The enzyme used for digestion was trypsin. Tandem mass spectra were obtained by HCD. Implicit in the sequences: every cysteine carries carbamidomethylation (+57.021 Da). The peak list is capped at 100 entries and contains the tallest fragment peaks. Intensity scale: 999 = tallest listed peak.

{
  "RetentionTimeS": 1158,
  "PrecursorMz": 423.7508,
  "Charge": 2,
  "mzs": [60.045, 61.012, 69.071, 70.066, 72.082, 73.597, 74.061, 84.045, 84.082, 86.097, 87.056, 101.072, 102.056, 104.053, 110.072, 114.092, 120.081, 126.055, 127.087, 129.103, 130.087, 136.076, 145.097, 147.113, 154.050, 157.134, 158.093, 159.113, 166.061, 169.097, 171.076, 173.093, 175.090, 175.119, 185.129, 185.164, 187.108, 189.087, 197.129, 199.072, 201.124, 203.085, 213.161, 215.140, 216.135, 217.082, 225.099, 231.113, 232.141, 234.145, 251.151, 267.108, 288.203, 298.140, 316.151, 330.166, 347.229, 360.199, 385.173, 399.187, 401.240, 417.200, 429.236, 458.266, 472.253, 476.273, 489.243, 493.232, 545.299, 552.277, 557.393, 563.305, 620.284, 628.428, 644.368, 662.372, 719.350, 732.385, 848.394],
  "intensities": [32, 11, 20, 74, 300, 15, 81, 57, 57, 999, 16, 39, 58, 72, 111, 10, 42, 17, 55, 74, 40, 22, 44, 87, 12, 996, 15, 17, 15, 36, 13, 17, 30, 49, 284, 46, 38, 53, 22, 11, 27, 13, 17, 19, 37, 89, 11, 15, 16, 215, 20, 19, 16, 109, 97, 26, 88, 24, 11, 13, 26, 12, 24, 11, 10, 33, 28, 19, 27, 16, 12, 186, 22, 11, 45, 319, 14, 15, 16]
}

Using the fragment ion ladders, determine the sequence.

Precursor m/z 423.7508 at 2+ works out to 845.487 Da neutral mass.

y fragments, read from the C-terminus, starting with one water and one proton (19.018):
y1 147.113: +128.095 = K
y2 234.145: +87.032 = S
y3 347.229: +113.084 = L/I
y4 476.273: +129.044 = E
y5 563.305: +87.032 = S
y6 662.372: +99.067 = V
Intact peptide (MH+) less the final y ion: 184.12 = possibly A + L/I (order not shown)

These singly charged ions give only part of the sequence: <184.12>VSELSK. L = Leu or Ile.

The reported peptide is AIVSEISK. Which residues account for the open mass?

The gap of 184.12 is AI, calculated 184.121.
Its calculated mass is 845.486 Da, and the precursor gives 845.487.

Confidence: near certain
Assigned peaks: Imm-S = 60.045; Imm-V = 72.082; Imm-E-H2O = 84.045; Imm-K-NH3 = 84.082; Imm-L/I = 86.097; Imm-E = 102.056; y1-H2O = 129.103; y1-NH3 = 130.087; y1 = 147.113; a2 = 157.134; internal VS-CO = 159.113; internal VS-H2O = 169.097; b2 = 185.129; internal IV-CO = 185.164; internal VS = 187.108; internal SE-CO = 189.087; internal SE-H2O = 199.072; internal IS = 201.124; internal IV = 213.161; y2-H2O = 216.135; internal SE = 217.082; y2 = 234.145; internal VSE-H2O = 298.140; internal VSE = 316.151; internal SEI = 330.166; y3 = 347.229; internal SEIS = 417.200; internal IVSE = 429.236; y4-H2O = 458.266; y4 = 476.273; y5-H2O = 545.299; y5 = 563.305; y6-H2O = 644.368; y6 = 662.372